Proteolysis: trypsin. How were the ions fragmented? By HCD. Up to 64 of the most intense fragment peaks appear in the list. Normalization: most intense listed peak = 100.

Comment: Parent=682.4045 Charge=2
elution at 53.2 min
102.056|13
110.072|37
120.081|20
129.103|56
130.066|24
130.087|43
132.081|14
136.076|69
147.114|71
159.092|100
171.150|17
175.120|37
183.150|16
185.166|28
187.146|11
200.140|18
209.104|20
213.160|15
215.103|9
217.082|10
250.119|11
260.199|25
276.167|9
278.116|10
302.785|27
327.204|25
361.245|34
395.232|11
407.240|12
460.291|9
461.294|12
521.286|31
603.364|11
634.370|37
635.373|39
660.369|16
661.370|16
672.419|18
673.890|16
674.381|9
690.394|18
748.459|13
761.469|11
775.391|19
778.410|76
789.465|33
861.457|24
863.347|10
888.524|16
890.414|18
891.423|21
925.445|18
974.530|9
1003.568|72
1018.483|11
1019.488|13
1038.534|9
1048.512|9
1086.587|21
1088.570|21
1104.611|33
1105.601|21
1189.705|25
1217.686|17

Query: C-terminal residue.
Lysine (K)

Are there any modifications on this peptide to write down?
Modifications to report: none.

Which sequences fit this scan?
  RLGYISVVDTLK, 99%

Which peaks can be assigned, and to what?
y(1) = 147.11, y(2) = 260.20, y(3) = 361.25, b(5) = 603.36, b(6) = 690.39, b(7) = 789.47, b(7)++ = 395.23, b(8) = 888.52, b(9) = 1003.57, b(10) = 1104.61, b(11) = 1217.69, y(1)-H2O = 129.10, y(1)-NH3 = 130.09, y(11)-H2O = 1189.71, b(10)-H2O = 1086.59, a(7) = 761.47, prec-NH3++ = 673.89, immonium Y = 136.08
Likely also present: HAVVNLINYQDDAELATR, 3+, precursor 681.35. Ions: y(1) = 175.12, b(2) = 209.10, y(2) = 276.17, b(4) = 407.24, y(4) = 460.29, b(5) = 521.29, b(6) = 634.37, y(6) = 660.37, y(9) = 1018.48